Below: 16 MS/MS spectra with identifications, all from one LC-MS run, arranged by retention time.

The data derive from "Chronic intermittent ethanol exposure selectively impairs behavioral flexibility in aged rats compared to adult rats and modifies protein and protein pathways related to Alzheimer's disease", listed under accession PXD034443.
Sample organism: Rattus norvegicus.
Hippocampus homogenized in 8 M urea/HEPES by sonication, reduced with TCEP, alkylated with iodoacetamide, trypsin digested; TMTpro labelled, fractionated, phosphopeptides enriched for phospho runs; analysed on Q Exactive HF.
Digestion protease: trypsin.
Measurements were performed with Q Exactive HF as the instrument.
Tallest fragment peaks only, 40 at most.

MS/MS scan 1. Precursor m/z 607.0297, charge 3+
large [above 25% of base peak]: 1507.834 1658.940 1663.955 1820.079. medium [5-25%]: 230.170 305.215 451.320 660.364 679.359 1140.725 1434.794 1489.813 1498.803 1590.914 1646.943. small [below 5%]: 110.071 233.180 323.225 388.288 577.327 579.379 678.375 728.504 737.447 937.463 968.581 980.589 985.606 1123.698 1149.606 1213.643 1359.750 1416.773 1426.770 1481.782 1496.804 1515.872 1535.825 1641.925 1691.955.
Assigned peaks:
m/z 451.320: y1
m/z 1140.725: y4
m/z 679.359: b4
m/z 1123.698: y4-NH3
m/z 305.215: intact tag
Putative peptide: [TMTpro]-GTTDQEK[TMTpro]K[TMTpro] - 0.90
Bonds covered: 2 of 7

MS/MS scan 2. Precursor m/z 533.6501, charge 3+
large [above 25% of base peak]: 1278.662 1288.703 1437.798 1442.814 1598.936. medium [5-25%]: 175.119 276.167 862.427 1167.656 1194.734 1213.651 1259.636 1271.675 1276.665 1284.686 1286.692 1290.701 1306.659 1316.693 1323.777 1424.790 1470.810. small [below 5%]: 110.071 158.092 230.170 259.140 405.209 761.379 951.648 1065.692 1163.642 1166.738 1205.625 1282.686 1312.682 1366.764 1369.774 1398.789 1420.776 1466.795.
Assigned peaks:
m/z 175.119: y1
m/z 276.167: y2
m/z 405.209: y3
m/z 761.379: y6
m/z 862.427: y7
m/z 951.648: b3
m/z 1065.692: b4
m/z 1194.734: b5
m/z 1323.777: b6
m/z 158.092: y1-NH3
m/z 259.140: y2-NH3
m/z 1166.738: a5
m/z 1598.936: parent
Putative peptide: [TMTpro]-K[TMTpro]TLNEETR - 0.90
Bonds covered: 7 of 7

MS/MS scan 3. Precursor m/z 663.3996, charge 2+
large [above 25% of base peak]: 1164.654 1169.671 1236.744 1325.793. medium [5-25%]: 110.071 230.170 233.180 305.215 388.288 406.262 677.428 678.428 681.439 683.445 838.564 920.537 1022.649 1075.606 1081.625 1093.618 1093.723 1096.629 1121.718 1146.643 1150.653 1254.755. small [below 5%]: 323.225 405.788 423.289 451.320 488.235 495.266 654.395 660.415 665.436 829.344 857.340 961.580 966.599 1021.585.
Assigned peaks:
m/z 488.235: y5
m/z 920.537: y6
m/z 406.262: b1
m/z 838.564: b2
m/z 1022.649: b4
m/z 1121.718: b5
m/z 1236.744: b6
m/z 1093.723: a5
m/z 654.395: parent-H2O 2+
m/z 1325.793: parent
m/z 305.215: intact tag
Putative peptide: [TMTpro]-TK[TMTpro]PSVDA - 0.98
Bonds covered: 5 of 6

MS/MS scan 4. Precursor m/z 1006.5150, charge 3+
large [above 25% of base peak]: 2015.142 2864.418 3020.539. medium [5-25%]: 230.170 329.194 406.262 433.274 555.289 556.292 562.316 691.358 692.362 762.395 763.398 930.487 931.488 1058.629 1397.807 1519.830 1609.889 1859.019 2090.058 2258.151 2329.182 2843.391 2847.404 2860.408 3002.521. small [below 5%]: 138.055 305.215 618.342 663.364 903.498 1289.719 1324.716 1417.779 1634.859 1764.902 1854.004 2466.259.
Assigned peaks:
m/z 329.194: y3
m/z 555.289: y5
m/z 1058.629: y7
m/z 433.274: b1
m/z 562.316: b2
m/z 691.358: b3
m/z 762.395: b4
m/z 930.487: b6
m/z 663.364: a3
m/z 305.215: intact tag
Putative peptide: [TMTpro]-QEEAPAPTQEDTGATEAK[TMTpro]PEPGR - 0.90
Bonds covered: 8 of 22

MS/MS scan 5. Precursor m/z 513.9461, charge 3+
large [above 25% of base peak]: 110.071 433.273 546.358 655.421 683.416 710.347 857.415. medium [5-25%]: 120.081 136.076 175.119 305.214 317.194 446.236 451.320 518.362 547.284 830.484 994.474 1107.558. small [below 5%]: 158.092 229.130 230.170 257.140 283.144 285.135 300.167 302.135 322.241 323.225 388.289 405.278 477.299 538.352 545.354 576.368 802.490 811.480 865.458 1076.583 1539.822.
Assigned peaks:
m/z 175.119: y1
m/z 317.194: y3
m/z 446.236: y4
m/z 547.284: y5
m/z 710.347: y6
m/z 857.415: y7
m/z 994.474: y8
m/z 1107.558: y9
m/z 433.273: b1
m/z 546.358: b2
m/z 683.416: b3
m/z 830.484: b4
m/z 158.092: y1-NH3
m/z 229.130: y2-NH3
m/z 300.167: y3-NH3
m/z 1076.583: b6-H2O
m/z 405.278: a1
m/z 518.362: a2
m/z 655.421: a3
m/z 802.490: a4
m/z 1539.822: parent
m/z 257.140: internal HF-CO
m/z 285.135: internal HF
m/z 302.135: internal TEA
m/z 110.071: imm H
m/z 120.081: imm F
m/z 136.076: imm Y
m/z 305.214: intact tag
Putative peptide: [TMTpro]-QLHFYTEAAR - 0.99
Bonds covered: 8 of 9

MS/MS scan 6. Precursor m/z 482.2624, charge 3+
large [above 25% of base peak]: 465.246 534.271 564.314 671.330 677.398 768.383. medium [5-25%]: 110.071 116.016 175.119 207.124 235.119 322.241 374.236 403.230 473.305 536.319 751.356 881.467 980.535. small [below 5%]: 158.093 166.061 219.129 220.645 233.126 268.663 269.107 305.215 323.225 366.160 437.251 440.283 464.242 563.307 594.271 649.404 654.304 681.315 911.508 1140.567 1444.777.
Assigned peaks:
m/z 175.119: y1
m/z 403.230: y3
m/z 534.271: y4
m/z 671.330: y5
m/z 768.383: y6
m/z 881.467: y7
m/z 980.535: y8
m/z 465.246: b1
m/z 564.314: b2
m/z 677.398: b3
m/z 911.508: b5
m/z 158.093: y1-NH3
m/z 654.304: y5-NH3
m/z 751.356: y6-NH3
m/z 437.251: a1
m/z 536.319: a2
m/z 649.404: a3
m/z 1444.777: parent
m/z 207.124: internal PH-CO
m/z 235.119: internal PH
m/z 269.107: internal HM
m/z 366.160: internal PHM
m/z 594.271: internal PHMVE
m/z 110.071: imm H
m/z 305.215: intact tag
Putative peptide: [TMTpro]-C[Carbamidomethyl]VLPHMVER - 0.99
Bonds covered: 7 of 8

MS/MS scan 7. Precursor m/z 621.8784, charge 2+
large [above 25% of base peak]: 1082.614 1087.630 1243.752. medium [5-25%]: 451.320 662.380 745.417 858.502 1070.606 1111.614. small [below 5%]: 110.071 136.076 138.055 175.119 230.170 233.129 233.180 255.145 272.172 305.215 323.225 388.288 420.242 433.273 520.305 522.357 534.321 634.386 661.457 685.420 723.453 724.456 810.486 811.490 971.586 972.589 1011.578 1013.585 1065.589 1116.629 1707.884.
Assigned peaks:
m/z 175.119: y1
m/z 272.172: y2
m/z 723.453: y6
m/z 810.486: y7
m/z 433.273: b1
m/z 520.305: b2
m/z 745.417: b4
m/z 858.502: b5
m/z 971.586: b6
m/z 255.145: y2-NH3
m/z 305.215: intact tag
Putative peptide: [TMTpro]-QSPQLLPR - 0.90
Bonds covered: 6 of 7

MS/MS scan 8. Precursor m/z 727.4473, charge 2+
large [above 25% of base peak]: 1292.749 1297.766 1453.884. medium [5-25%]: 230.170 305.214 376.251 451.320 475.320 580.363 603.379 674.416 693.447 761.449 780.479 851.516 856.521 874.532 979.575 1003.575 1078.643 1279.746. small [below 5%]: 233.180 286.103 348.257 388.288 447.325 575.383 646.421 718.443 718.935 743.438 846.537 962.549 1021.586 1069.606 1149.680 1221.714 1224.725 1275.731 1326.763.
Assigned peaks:
m/z 451.320: y1
m/z 580.363: y2
m/z 693.447: y3
m/z 780.479: y4
m/z 851.516: y5
m/z 979.575: y6
m/z 1078.643: y7
m/z 376.251: b1
m/z 475.320: b2
m/z 603.379: b3
m/z 674.416: b4
m/z 761.449: b5
m/z 874.532: b6
m/z 1003.575: b7
m/z 962.549: y6-NH3
m/z 743.438: b5-H2O
m/z 856.521: b6-H2O
m/z 348.257: a1
m/z 447.325: a2
m/z 575.383: a3
m/z 646.421: a4
m/z 846.537: a6
m/z 718.443: parent-H2O 2+
m/z 718.935: parent-NH3 2+
m/z 1453.884: parent
m/z 305.214: intact tag
Putative peptide: [TMTpro]-AVQASIEK[TMTpro] - 0.99
Bonds covered: 7 of 7

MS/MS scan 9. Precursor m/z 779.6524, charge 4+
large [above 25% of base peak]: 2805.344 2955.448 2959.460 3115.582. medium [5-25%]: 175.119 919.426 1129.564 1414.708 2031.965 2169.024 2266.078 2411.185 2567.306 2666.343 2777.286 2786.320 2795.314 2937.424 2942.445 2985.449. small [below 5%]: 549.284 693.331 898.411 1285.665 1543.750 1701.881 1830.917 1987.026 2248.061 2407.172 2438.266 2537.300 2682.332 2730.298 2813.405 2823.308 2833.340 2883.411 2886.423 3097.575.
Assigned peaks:
m/z 175.119: y1
m/z 693.331: y5
m/z 919.426: y7
m/z 1129.564: y9
m/z 1285.665: y10
m/z 1414.708: y11
m/z 1543.750: y12
m/z 2438.266: y17
m/z 2567.306: y18
m/z 2682.332: y19
m/z 549.284: b2
m/z 898.411: b5
m/z 1701.881: b9
m/z 1830.917: b10
m/z 1987.026: b11
m/z 2537.300: b16
m/z 2666.343: b17
m/z 2813.405: b18
m/z 3115.582: parent
Putative peptide: [TMTpro]-EDEGYIK[TMTpro]EEERPLPENEFQR - 0.99
Bonds covered: 14 of 19

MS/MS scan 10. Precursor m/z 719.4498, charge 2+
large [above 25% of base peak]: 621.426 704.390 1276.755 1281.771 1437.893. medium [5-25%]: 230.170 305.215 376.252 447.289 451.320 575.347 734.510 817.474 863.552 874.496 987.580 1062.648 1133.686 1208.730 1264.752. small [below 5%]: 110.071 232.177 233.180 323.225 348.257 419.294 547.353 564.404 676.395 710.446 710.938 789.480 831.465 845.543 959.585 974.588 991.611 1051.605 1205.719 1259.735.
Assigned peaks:
m/z 451.320: y1
m/z 564.404: y2
m/z 621.426: y3
m/z 734.510: y4
m/z 863.552: y5
m/z 991.611: y6
m/z 1062.648: y7
m/z 376.252: b1
m/z 447.289: b2
m/z 575.347: b3
m/z 704.390: b4
m/z 817.474: b5
m/z 874.496: b6
m/z 987.580: b7
m/z 845.543: y5-H2O
m/z 974.588: y6-NH3
m/z 348.257: a1
m/z 419.294: a2
m/z 547.353: a3
m/z 676.395: a4
m/z 789.480: a5
m/z 959.585: a7
m/z 710.446: parent-H2O 2+
m/z 710.938: parent-NH3 2+
m/z 1437.893: parent
m/z 305.215: intact tag
Putative peptide: [TMTpro]-AAQEIGIK[TMTpro] - 0.95; [TMTpro]-AAQELGIK[TMTpro] - 0.05
Bonds covered: 7 of 7

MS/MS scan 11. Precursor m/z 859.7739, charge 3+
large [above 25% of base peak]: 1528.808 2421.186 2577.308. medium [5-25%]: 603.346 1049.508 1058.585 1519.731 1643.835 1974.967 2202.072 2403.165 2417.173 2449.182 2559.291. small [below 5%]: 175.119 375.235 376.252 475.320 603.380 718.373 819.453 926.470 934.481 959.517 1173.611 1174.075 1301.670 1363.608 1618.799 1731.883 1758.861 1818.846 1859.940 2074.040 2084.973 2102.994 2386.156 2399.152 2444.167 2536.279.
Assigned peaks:
m/z 175.119: y1
m/z 375.235: y3
m/z 603.346: y5
m/z 718.373: y6
m/z 959.517: y8
m/z 1058.585: y9
m/z 1173.611: y10
m/z 1301.670: y11
m/z 1528.808: y13
m/z 1643.835: y14
m/z 1758.861: y15
m/z 2102.994: y18
m/z 2202.072: y19
m/z 376.252: b1
m/z 475.320: b2
m/z 603.380: b3
m/z 819.453: b5
m/z 934.481: b6
m/z 1049.508: b7
m/z 1519.731: b11
m/z 1618.799: b12
m/z 1731.883: b13
m/z 1859.940: b14
m/z 1974.967: b15
m/z 2074.040: b16
m/z 2084.973: y18-H2O
m/z 2386.156: b19-NH3
m/z 2577.308: parent
Putative peptide: [TMTpro]-AVQSEDDARQDVIQDVEISR - 0.99
Bonds covered: 16 of 19

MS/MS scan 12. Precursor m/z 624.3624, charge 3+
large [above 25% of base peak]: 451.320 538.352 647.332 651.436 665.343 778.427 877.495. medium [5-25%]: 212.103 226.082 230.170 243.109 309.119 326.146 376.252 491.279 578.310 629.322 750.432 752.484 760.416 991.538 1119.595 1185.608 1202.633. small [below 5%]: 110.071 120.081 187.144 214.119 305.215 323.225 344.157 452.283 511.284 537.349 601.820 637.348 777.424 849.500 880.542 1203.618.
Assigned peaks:
m/z 451.320: y1
m/z 538.352: y2
m/z 651.436: y3
m/z 752.484: y4
m/z 880.542: y5
m/z 376.252: b1
m/z 491.279: b2
m/z 578.310: b3
m/z 665.343: b4
m/z 778.427: b5
m/z 877.495: b6
m/z 991.538: b7
m/z 1119.595: b8
m/z 647.332: b4-H2O
m/z 760.416: b5-H2O
m/z 1202.633: b9-H2O
m/z 1203.618: b9-NH3
m/z 637.348: a4
m/z 750.432: a5
m/z 849.500: a6
m/z 214.119: internal VN
m/z 243.109: internal NQ
m/z 326.146: internal NQT-H2O
m/z 344.157: internal NQT
m/z 305.215: intact tag
Putative peptide: [TMTpro]-ADSSLVNQTISK[TMTpro] - 0.99
Bonds covered: 11 of 11

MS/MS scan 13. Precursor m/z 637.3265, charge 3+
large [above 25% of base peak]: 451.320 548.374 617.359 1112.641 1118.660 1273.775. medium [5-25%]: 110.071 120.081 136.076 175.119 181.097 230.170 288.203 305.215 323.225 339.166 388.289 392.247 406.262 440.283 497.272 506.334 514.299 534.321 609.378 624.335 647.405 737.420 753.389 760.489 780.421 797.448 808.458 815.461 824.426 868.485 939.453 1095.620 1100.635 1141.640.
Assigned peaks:
m/z 175.119: y1
m/z 753.389: y6
m/z 824.426: y7
m/z 939.453: y8
m/z 392.247: b1
m/z 624.335: b3
m/z 737.420: b4
m/z 808.458: b5
m/z 136.076: imm Y
m/z 305.215: intact tag
Putative peptide: [TMTpro]-STMLAYDASSIQYR - 0.90
Bonds covered: 8 of 13

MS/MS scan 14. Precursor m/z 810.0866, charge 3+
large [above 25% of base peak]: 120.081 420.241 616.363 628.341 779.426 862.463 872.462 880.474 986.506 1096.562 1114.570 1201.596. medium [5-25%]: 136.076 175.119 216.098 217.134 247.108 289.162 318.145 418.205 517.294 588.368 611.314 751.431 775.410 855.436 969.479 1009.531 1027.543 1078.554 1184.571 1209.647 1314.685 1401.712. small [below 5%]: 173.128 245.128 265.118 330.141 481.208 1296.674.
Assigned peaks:
m/z 175.119: y1
m/z 289.162: y2
m/z 418.205: y3
m/z 628.341: y5
m/z 775.410: y6
m/z 872.462: y7
m/z 986.506: y8
m/z 1201.596: y10
m/z 1401.712: y12
m/z 420.241: b1
m/z 517.294: b2
m/z 616.363: b3
m/z 779.426: b4
m/z 880.474: b5
m/z 1027.543: b6
m/z 1114.570: b7
m/z 1314.685: b9
m/z 611.314: y5-NH3
m/z 855.436: y7-NH3
m/z 969.479: y8-NH3
m/z 1184.571: y10-NH3
m/z 862.463: b5-H2O
m/z 1009.531: b6-H2O
m/z 1096.562: b7-H2O
m/z 1209.647: b8-H2O
m/z 1296.674: b9-H2O
m/z 588.368: a3
m/z 751.431: a4
m/z 216.098: internal SQ
m/z 217.134: internal PF-CO
m/z 245.128: internal PF
m/z 247.108: internal YT-H2O
m/z 265.118: internal YT
m/z 330.141: internal SQN
m/z 120.081: imm F
m/z 136.076: imm Y
Putative peptide: [TMTpro]-DPVYTFSISQNPFPIENR - 0.99
Bonds covered: 16 of 17

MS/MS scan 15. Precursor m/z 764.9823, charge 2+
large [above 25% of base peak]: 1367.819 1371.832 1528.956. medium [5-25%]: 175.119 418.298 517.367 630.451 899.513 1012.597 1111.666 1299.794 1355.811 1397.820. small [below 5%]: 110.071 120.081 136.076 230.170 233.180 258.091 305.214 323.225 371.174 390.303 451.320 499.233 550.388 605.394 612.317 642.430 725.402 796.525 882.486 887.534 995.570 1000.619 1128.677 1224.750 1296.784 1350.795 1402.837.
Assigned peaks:
m/z 175.119: y1
m/z 642.430: y5
m/z 899.513: y7
m/z 1012.597: y8
m/z 1111.666: y9
m/z 418.298: b1
m/z 517.367: b2
m/z 630.451: b3
m/z 887.534: b5
m/z 1000.619: b6
m/z 1128.677: b7
m/z 882.486: y7-NH3
m/z 995.570: y8-NH3
m/z 390.303: a1
m/z 1528.956: parent
m/z 371.174: internal LPC[Carbamidomethyl]
m/z 499.233: internal PC[Carbamidomethyl]LQ
m/z 612.317: internal PC[Carbamidomethyl]LQL
m/z 725.402: internal PC[Carbamidomethyl]LQLL
m/z 305.214: intact tag
Putative peptide: [TMTpro]-LVLPC[Carbamidomethyl]LQLLR - 0.99
Bonds covered: 7 of 9

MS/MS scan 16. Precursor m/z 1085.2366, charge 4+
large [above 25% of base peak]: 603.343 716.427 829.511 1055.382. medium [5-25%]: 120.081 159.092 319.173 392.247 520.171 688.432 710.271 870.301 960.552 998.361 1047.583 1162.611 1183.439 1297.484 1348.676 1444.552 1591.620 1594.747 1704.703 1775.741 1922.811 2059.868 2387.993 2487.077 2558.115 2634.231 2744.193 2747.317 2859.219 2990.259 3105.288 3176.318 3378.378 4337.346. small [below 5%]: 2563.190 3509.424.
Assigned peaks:
m/z 319.173: y3
m/z 710.271: y6
m/z 870.301: y7
m/z 998.361: y8
m/z 1055.382: y9
m/z 1183.439: y10
m/z 1297.484: y11
m/z 1444.552: y12
m/z 1591.620: y13
m/z 1704.703: y14
m/z 1775.741: y15
m/z 1922.811: y16
m/z 2059.868: y17
m/z 2387.993: y20
m/z 2487.077: y21
m/z 2558.115: y22
m/z 2744.193: y23
m/z 2859.219: y24
m/z 2990.259: y25
m/z 3105.288: y26
m/z 3176.318: y27
m/z 3378.378: y29
m/z 3509.424: y30
m/z 392.247: b1
m/z 603.343: b3
m/z 716.427: b4
m/z 829.511: b5
m/z 960.552: b6
m/z 1047.583: b7
m/z 1162.611: b8
m/z 1348.676: b10
m/z 1594.747: b12
m/z 2563.190: b20
m/z 2634.231: b21
m/z 2747.317: b22
m/z 688.432: a4
m/z 120.081: imm F
m/z 159.092: imm W
Putative peptide: [TMTpro]-SPNIIMSDADMDWAVEQAHFALFFNQGQC[Carbamidomethyl]C[Carbamidomethyl]C[Carbamidomethyl]AGSR - 0.99
Bonds covered: 27 of 34